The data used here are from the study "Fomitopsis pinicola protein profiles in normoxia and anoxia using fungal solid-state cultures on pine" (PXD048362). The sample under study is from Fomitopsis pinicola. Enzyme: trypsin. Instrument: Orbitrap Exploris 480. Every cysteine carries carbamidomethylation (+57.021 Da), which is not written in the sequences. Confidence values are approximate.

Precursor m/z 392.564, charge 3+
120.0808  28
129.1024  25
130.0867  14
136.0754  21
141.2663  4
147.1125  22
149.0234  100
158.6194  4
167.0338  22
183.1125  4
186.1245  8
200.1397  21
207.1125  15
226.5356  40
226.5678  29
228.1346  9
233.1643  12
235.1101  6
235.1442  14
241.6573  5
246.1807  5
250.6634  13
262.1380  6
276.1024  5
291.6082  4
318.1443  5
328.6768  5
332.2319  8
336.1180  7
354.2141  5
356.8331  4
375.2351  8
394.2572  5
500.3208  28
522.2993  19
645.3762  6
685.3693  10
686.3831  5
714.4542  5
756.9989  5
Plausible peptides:
1. NISFTIPAGKK (almost certain, 98%)
Modifications: none
Calculated mass: 1174.6710 Da
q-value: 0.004
Observed mass: 1174.670 Da
Peak assignments:
120.0808  28 (Imm-F)
129.1024  25 (y_1-H2O)
130.0867  14 (y_1-NH3)
136.0754  21 (unassigned)
141.2663  4 (unassigned)
147.1125  22 (y_1)
149.0234  100 (unassigned)
158.6194  4 (unassigned)
167.0338  22 (unassigned)
183.1125  4 (unassigned)
186.1245  8 (unassigned)
200.1397  21 (a_2)
207.1125  15 (unassigned)
226.5356  40 (unassigned)
226.5678  29 (unassigned)
228.1346  9 (b_2)
233.1643  12 (unassigned)
235.1101  6 (unassigned)
235.1442  14 (unassigned)
241.6573  5 (unassigned)
246.1807  5 (unassigned)
250.6634  13 (y_5++)
262.1380  6 (unassigned)
276.1024  5 (unassigned)
291.6082  4 (unassigned)
318.1443  5 (unassigned)
328.6768  5 (unassigned)
332.2319  8 (y_3)
336.1180  7 (unassigned)
354.2141  5 (internal PAGK)
356.8331  4 (unassigned)
375.2351  8 (unassigned)
394.2572  5 (unassigned)
500.3208  28 (y_5)
522.2993  19 (unassigned)
645.3762  6 (unassigned)
685.3693  10 (unassigned)
686.3831  5 (unassigned)
714.4542  5 (y_7)
756.9989  5 (unassigned)